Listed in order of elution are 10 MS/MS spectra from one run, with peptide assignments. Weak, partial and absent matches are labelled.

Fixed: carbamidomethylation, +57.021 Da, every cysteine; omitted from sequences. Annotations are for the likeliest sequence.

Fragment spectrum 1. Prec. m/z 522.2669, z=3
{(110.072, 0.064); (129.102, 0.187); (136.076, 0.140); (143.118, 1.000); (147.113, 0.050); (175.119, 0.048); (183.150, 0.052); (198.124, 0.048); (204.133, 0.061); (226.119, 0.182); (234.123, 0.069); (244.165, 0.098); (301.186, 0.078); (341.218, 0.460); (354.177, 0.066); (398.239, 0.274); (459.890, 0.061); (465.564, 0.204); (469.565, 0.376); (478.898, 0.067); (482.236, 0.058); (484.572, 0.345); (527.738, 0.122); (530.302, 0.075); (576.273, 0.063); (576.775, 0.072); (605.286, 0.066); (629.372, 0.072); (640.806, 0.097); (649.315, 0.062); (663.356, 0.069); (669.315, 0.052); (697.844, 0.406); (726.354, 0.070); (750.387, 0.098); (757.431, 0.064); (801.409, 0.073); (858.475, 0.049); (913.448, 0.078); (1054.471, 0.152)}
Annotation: -
Best candidate: no confident match

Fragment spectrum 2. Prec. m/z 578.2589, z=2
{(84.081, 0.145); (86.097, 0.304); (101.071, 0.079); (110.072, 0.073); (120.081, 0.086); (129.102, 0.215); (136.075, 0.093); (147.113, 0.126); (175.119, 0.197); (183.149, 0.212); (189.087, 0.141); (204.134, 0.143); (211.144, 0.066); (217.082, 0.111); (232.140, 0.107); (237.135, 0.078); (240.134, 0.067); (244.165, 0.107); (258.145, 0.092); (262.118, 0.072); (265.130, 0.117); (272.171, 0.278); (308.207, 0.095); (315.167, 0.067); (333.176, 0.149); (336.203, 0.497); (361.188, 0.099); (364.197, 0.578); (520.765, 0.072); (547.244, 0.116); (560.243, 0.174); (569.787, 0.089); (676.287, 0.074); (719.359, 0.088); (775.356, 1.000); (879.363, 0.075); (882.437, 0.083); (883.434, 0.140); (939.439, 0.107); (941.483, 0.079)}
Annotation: 147.113: y_1, 719.359: y_6, 939.439: y_8, 217.082: b_2, 129.102: y_1-H2O, 189.087: a_2, 84.081: Imm-K-NH3, 86.097: Imm-L/I, 136.075: Imm-Y
Best candidate: SEGYLENESK (confidence 0.65); or something else (confidence 0.35)

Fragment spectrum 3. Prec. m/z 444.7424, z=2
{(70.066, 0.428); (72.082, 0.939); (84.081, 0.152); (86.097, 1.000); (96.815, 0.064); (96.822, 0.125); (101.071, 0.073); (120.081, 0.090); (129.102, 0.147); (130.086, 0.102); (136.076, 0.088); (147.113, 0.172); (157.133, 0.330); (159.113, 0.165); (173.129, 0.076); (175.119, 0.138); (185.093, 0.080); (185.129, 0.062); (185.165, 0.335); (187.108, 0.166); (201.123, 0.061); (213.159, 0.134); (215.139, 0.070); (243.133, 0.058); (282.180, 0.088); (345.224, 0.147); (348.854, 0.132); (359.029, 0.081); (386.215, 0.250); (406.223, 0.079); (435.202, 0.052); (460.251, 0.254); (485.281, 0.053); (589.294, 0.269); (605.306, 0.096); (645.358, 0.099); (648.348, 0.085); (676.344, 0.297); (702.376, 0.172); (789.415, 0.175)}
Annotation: 175.119: y_1, 345.224: y_3, 460.251: y_4, 789.415: y_7, 213.159: b_2, 185.165: a_2, 215.139: internal LT, 72.082: Imm-V, 86.097: Imm-L/I
Best candidate: VLTDDGLR (confidence 0.80); or something else (confidence 0.20)

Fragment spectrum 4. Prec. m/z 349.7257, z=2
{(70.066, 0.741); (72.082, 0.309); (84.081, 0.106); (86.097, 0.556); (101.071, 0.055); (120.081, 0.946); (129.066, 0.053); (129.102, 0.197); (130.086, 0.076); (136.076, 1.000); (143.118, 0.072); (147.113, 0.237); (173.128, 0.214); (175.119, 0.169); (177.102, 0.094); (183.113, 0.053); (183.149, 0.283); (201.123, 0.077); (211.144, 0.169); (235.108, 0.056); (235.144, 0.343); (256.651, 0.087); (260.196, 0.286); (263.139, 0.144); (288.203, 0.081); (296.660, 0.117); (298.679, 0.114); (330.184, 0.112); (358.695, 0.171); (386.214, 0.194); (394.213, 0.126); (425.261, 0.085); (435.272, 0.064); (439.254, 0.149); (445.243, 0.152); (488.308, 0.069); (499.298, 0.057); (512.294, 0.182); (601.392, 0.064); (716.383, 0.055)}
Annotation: -
Best candidate: unassigned

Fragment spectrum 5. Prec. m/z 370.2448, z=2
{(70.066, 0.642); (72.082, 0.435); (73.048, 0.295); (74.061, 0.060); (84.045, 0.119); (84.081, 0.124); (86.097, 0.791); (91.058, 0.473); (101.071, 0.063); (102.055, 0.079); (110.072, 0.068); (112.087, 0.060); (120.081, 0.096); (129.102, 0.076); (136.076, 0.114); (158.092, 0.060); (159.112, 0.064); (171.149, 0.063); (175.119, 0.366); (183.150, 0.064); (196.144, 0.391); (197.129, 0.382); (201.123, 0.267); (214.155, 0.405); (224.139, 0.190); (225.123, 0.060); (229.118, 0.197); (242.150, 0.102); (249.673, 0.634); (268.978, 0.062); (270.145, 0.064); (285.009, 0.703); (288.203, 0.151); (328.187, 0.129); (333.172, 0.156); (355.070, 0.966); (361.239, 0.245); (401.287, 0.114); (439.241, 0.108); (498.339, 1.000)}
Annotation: -
Best candidate: no reliable match

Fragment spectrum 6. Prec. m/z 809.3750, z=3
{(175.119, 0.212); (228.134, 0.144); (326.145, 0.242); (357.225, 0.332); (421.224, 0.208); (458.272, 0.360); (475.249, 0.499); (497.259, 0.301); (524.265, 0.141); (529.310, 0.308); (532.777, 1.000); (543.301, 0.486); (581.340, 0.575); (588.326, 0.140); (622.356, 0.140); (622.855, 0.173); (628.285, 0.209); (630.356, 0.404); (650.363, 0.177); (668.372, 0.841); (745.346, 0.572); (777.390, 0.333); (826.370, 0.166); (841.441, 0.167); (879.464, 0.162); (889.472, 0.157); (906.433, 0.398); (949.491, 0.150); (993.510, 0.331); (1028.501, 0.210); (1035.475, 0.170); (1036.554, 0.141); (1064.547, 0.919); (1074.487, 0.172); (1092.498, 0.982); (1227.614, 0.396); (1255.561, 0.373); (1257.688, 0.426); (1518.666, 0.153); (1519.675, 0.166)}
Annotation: -
Best candidate: not identified

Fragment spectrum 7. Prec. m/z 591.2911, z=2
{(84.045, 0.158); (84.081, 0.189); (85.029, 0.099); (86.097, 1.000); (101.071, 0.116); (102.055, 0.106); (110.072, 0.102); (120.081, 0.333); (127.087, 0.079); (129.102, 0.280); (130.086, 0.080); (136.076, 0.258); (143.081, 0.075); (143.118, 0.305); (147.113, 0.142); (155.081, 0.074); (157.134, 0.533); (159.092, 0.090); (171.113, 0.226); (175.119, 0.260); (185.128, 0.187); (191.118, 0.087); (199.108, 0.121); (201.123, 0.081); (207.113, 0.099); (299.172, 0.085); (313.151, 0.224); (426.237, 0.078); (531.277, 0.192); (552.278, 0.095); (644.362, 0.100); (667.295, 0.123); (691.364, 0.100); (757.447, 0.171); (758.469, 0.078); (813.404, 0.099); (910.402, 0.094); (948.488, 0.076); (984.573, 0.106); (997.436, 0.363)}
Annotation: -
Best candidate: none found

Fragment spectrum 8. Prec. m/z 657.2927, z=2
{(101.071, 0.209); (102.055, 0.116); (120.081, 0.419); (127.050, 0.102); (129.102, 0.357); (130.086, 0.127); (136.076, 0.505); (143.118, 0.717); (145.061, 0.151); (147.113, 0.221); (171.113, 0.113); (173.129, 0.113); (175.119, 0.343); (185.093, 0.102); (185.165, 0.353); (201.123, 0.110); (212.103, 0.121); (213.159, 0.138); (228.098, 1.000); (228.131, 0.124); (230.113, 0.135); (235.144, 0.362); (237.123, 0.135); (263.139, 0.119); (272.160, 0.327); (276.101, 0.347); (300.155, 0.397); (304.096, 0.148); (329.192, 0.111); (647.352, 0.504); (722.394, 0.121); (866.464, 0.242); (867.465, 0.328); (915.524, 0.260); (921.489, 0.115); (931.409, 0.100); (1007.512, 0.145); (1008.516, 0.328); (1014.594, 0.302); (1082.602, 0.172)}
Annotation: -
Best candidate: unassigned

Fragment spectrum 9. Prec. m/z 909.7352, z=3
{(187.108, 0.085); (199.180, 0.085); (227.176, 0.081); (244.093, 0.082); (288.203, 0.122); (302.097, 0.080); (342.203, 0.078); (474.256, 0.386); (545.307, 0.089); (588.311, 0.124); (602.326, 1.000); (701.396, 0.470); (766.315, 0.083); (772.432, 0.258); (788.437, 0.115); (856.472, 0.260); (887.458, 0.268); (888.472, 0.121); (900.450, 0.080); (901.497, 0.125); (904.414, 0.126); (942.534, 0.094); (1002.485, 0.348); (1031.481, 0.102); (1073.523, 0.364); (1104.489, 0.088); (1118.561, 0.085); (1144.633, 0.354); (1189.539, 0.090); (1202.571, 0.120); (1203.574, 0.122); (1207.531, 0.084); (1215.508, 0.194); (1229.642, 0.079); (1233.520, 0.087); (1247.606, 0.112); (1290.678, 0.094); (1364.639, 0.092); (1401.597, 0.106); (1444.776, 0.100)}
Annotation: -
Best candidate: no reliable match

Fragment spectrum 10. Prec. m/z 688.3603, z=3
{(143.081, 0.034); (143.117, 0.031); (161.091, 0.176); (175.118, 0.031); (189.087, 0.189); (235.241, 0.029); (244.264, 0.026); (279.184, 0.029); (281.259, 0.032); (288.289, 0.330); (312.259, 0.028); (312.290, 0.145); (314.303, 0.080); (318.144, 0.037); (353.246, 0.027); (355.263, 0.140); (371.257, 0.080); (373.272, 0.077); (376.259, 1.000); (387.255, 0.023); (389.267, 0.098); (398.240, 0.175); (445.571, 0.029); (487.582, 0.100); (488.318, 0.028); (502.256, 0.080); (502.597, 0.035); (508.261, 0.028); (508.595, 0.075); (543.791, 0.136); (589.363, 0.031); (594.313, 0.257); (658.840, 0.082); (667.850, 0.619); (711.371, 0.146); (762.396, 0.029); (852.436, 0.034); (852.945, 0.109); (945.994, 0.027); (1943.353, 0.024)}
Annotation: -
Best candidate: unassigned

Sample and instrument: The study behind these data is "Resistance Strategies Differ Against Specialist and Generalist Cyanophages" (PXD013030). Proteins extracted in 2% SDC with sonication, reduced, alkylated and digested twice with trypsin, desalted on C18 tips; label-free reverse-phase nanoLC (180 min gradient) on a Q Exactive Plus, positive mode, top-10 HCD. Sample conditions: organism: Synechococcus; treatment: uninfected. The peptides result from digestion with trypsin. Which fragmentation method? HCD.